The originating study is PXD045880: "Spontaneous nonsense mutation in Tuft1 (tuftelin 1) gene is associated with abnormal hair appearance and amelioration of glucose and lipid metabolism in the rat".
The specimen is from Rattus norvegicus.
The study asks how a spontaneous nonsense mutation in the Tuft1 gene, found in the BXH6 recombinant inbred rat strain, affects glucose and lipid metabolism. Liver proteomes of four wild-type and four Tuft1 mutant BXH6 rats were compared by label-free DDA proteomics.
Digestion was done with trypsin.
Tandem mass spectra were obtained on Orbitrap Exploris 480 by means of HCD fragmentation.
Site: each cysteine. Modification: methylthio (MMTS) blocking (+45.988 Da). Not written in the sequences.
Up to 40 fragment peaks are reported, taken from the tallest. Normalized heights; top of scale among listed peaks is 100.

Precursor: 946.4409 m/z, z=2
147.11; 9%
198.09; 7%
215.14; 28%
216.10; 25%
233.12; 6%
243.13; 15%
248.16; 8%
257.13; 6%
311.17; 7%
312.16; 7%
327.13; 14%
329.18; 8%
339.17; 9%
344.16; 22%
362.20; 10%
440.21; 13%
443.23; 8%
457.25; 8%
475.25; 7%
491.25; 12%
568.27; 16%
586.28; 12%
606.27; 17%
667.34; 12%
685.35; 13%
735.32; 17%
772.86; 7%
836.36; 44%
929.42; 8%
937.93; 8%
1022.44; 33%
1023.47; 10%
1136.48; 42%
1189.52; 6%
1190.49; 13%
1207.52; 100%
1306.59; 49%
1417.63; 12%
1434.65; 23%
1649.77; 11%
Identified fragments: y1 (147.11); y2 (248.16); y3 (362.20); y4 (491.25); y5 (606.27); y6 (735.32); y7 (836.36); y8 (1022.44); y9 (1136.48); y10 (1207.52); y11 (1306.59); y12 (1434.65); b2 (243.13); b5 (586.28); b6 (685.35); y10-H2O (1189.52); y10-NH3 (1190.49); y12-NH3 (1417.63); y13-H2O 2+ (772.86); b3-H2O (312.16); b4-H2O (440.21); b5-H2O (568.27); b6-H2O (667.34); a2 (215.14); prec-NH3 2+ (937.93); internal SQ-H2O (198.09); internal SQ (216.10); internal QQ (257.13); internal ISQ-H2O (311.17); internal ISQ (329.18); internal SQQ (344.16); internal SQQV (443.23)
Best hit: EISQQVANWTEDENTK (99%)
Mass error: +4.1 ppm
Explained intensity: 89%
From protein: Polyamine oxidase (Paox, A0A8I6AEP5)
Protein's organism: Rattus norvegicus
Measured neutral mass: 1890.867 Da
Residues whose order the peaks leave open: E1-I2, S3-Q4